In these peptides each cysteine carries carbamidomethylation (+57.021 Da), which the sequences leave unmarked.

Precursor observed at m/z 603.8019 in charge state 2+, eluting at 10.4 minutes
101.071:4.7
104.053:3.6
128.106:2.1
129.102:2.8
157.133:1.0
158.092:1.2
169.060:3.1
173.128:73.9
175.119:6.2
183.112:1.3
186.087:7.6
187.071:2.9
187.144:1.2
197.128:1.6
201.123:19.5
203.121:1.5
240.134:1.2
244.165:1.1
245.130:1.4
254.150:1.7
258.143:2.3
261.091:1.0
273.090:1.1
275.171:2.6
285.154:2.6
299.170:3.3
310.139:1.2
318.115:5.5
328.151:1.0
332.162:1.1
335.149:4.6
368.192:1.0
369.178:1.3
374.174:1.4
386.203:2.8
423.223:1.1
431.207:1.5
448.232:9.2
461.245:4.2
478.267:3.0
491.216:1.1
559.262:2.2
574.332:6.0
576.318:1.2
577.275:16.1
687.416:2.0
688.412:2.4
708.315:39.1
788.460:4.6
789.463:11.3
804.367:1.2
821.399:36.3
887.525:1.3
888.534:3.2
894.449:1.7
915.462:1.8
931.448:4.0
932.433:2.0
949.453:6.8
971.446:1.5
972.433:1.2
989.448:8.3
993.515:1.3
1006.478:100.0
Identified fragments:
175.119,y1
335.149,y2
448.232,y3
577.275,y4
708.315,y5
821.399,y6
949.453,y7
1006.478,y8
201.123,b2
258.143,b3
386.203,b4
158.092,y1-17
431.207,y3-17
559.262,y4-18
804.367,y6-17
931.448,y7-18
932.433,y7-17
989.448,y8-17
183.112,b2-18
240.134,b3-18
368.192,b4-18
369.178,b4-17
173.128,a2
186.087,int(GQ)
245.130,int(LM)
261.091,int(ME)
285.154,int(VGQ)
299.170,int(GQL)
374.174,int(LME)
101.071,immonium Q
104.053,immonium M
Interpretation: TVGQLMELCR
Assignment confidence: near certain, 99%
Error: -0.3 ppm
Explained intensity: 82%
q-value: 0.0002
Observed mass: 1205.589 Da
Order taken from the database: T1-V2

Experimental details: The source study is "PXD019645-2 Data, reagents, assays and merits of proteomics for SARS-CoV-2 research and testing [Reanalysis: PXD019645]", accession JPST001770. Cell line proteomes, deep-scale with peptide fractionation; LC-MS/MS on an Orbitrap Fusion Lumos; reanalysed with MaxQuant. Digestion enzyme: trypsin. Recorded on Orbitrap Fusion Lumos.